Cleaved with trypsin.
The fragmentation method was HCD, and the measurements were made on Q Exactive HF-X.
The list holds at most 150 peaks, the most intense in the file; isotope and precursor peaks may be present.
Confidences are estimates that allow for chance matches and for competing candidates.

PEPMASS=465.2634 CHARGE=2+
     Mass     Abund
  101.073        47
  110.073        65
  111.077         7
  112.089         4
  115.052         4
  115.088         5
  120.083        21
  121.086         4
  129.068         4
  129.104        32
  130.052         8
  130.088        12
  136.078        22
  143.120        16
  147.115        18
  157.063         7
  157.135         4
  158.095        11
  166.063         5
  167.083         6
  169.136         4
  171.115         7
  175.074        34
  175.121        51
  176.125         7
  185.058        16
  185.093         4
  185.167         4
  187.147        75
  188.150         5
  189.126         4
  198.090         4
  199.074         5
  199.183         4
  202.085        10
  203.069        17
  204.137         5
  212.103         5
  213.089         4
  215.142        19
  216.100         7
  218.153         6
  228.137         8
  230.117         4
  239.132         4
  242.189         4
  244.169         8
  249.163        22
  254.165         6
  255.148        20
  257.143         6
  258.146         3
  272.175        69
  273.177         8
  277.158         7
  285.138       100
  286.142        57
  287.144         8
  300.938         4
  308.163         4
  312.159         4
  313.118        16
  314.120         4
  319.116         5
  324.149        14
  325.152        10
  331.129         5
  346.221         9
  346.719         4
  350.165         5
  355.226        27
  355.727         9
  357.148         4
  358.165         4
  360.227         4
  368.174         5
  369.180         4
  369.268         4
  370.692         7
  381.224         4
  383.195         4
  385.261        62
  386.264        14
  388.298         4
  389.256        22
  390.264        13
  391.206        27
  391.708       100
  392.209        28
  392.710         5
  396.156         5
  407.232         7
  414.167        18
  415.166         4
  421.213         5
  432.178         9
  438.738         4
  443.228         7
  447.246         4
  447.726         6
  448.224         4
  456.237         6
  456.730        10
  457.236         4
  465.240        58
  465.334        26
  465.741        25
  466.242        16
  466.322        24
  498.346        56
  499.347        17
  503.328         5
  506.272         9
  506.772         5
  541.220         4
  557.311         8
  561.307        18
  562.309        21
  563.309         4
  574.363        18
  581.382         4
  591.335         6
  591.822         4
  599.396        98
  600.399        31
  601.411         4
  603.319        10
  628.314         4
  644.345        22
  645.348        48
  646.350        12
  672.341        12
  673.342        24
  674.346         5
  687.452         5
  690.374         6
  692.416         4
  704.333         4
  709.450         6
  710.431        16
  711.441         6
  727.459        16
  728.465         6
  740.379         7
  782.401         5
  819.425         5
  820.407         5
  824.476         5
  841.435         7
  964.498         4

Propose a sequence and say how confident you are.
{"DSQTILPR": 0.99}

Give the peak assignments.
101.073 = immonium Q, 112.089 = immonium R-NH3, 158.095 = y1-NH3, 175.074 = a2, 175.121 = y1, 176.125 = y1 13C, 185.058 = b2-H2O, 203.069 = b2, 254.165 = y2-H2O, 255.148 = y2-NH3, 272.175 = y2, 273.177 = y2 13C, 313.118 = b3-H2O, 314.120 = b3-H2O 13C, 331.129 = b3, 355.226 = y6-H2O 2+, 355.727 = y6-H2O 2+ 13C, 385.261 = y3, 386.264 = y3 13C, 414.167 = b4-H2O, 432.178 = b4, 498.346 = y4, 499.347 = y4 13C, 581.382 = y5-H2O, 599.396 = y5, 600.399 = y5 13C, 709.450 = y6-H2O, 710.431 = y6-NH3, 711.441 = y6-NH3 13C, 727.459 = y6, 728.465 = y6 13C

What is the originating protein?
Xaa-Pro dipeptidyl-peptidase (C122C_1982, A0ABM9UZ87, Leuconostoc gasicomitatum), residues 266 to 273; number of other genes with the same peptide: 1.

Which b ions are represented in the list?
b2, b3 and b4.